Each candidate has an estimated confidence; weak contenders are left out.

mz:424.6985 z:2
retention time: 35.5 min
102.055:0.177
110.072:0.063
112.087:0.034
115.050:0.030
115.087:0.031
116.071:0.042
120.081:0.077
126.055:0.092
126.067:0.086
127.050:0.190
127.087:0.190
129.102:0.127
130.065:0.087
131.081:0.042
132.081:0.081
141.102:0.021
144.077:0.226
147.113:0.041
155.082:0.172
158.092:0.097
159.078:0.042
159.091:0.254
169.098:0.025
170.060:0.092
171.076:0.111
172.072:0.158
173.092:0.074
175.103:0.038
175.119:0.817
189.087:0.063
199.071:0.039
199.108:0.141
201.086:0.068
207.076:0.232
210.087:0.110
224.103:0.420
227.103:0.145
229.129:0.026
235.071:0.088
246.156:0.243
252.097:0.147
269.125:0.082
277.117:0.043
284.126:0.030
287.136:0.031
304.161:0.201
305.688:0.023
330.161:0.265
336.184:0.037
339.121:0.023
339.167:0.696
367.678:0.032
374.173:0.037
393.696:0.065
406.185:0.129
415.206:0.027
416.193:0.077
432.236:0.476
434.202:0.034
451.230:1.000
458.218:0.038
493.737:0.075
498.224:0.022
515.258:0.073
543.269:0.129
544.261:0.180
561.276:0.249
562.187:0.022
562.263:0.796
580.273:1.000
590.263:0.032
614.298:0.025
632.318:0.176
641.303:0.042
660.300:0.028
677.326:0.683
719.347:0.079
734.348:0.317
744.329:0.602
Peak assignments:
* 102.055 = imm. E
* 112.087 = imm. R-NH3
* 120.081 = imm. F
* 127.087 = int. GP-CO
* 144.077 = a2
* 155.082 = int. GP
* 158.092 = y1-NH3
* 172.072 = b2
* 175.119 = y1
* 199.108 = int. PE-CO
* 227.103 = int. PE
* 252.097 = b3-NH3
* 269.125 = b3
* 277.117 = int. EF
* 284.126 = int. GPE
* 287.136 = y2-NH3
* 304.161 = y2
* 330.161 = y5-H2O 2+
* 339.167 = y5 2+
* 367.678 = y6 2+
* 374.173 = int. PEF
* 434.202 = y3-NH3
* 451.230 = y3
* 562.263 = y4-H2O
* 580.273 = y4
* 660.300 = y5-NH3
* 677.326 = y5
* 734.348 = y6
Call: NGPEFER, 0.99
Modified residues: none
Formula: C36H53N11O13
Mass error: +0.0 ppm
Explained intensity: 58%
From protein: Splicing factor 3A subunit 1 (SHCRBa_261_O20_F_270, A0A059Q077)
Residues: 79-85
Neutral mass: 847.382 Da
Order taken from the database: none

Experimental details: Digestion protease: trypsin. The instrument used was Q Exactive.